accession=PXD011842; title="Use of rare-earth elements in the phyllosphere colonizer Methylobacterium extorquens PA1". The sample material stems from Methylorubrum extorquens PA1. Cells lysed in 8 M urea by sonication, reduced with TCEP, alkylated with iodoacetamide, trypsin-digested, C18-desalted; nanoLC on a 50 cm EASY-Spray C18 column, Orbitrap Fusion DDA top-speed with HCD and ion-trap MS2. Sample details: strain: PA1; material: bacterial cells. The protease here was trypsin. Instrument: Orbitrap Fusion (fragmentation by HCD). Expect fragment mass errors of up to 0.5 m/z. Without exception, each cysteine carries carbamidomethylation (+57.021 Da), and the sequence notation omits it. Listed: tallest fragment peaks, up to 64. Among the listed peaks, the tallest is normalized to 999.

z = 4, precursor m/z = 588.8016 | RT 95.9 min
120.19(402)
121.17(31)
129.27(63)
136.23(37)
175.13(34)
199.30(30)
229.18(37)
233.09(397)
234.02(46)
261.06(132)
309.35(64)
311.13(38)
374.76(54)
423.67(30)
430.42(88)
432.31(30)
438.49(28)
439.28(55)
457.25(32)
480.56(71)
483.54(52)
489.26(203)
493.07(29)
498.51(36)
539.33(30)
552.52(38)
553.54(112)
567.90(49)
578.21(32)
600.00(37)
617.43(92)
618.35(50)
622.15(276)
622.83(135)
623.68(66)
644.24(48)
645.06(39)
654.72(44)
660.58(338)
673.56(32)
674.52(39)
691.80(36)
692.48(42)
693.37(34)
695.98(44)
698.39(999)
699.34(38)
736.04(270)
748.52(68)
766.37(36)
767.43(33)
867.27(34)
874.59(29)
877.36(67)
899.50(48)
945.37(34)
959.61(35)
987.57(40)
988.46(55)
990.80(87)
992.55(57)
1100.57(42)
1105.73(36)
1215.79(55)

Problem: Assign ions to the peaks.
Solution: 175.13 y1+ +R; 432.31 y4+ +SGL; 617.43 y6+ +KG; 748.52 y7+ +M; 877.36 y8+ +E; 992.55 y9+ +D; 1105.73 y10+ +I; 553.54 y10++; 660.58 y17+++; 698.39 y18+++ +L; 736.04 y19+++ +L; 261.06 b2+ +FL; 430.42 y8-H2O++; 233.09 a2+; 489.26 y5+ or b4+; 622.15 y16+++ or b15+++; 120.19 F immonium; 618.35 y6+ isotope

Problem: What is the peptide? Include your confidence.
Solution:
* FLLDMGRDWIIDEMKGSGLR, probability 99%

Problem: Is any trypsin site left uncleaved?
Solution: The enzyme failed to cut after R7 and K15, giving a count of 2.

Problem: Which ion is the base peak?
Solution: The peak at m/z 698.39 is the ion y18+++, which here means the last 18 residues (LDMGRDWIIDEMKGSGLR), charge 3+.

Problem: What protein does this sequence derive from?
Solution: NADH-quinone oxidoreductase subunit F (nuoF, A0AAX3WMA2), residues 34 to 53.